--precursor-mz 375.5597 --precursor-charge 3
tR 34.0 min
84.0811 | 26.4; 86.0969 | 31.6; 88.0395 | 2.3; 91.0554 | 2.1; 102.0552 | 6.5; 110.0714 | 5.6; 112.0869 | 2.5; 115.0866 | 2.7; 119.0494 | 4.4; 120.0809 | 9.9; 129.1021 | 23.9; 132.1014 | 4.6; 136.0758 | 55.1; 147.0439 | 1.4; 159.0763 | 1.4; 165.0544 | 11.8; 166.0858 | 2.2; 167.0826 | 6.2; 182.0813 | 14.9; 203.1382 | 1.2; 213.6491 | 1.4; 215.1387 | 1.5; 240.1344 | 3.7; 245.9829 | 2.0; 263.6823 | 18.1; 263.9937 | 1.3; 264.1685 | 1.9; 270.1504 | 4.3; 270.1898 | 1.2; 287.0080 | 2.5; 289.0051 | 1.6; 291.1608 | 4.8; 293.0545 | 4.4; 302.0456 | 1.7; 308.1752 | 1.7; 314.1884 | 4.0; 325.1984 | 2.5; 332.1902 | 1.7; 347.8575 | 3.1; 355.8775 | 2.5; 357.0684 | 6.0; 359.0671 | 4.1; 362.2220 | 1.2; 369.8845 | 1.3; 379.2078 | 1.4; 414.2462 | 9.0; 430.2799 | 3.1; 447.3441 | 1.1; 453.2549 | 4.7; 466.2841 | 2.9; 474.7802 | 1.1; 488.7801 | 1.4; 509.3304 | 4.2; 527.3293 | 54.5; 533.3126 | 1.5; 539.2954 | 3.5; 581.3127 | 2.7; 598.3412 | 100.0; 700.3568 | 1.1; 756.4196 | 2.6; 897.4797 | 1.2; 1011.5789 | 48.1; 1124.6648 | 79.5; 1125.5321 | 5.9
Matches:
* RLRGDPARAL (99%)
Modified residues: none | Mass error: -0.1 ppm | Explained intensity: 49% | Bonds covered: 6 of 9 | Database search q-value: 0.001 | Protein's organism: Homo sapiens
Peak annotations: 132.1014 [y1], 203.1382 [y2], 430.2799 [y4], 527.3293 [y5], 264.1685 [y5 2+], 270.1898 [b2], 213.6491 [b3 2+], 598.3412 [b5], 466.2841 [b4-NH3], 581.3127 [b5-NH3], 291.1608 [b5-NH3 2+], 453.2549 [b8-NH3 2+], 488.7801 [b9-NH3 2+], 369.8845 [precursor-NH3 3+], 1124.6648 [precursor], 325.1984 [PAR internal], 86.0969 [L/I immonium], 88.0395 [D immonium], 112.0869 [R-NH3 immonium]

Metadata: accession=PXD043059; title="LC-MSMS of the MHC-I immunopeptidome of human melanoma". The sample was obtained from Homo sapiens. The sample: extract: MHC class I immunoprecipitated peptides. No protease step here; the peptides were measured undigested. Tandem mass spectra were obtained on orbitrap.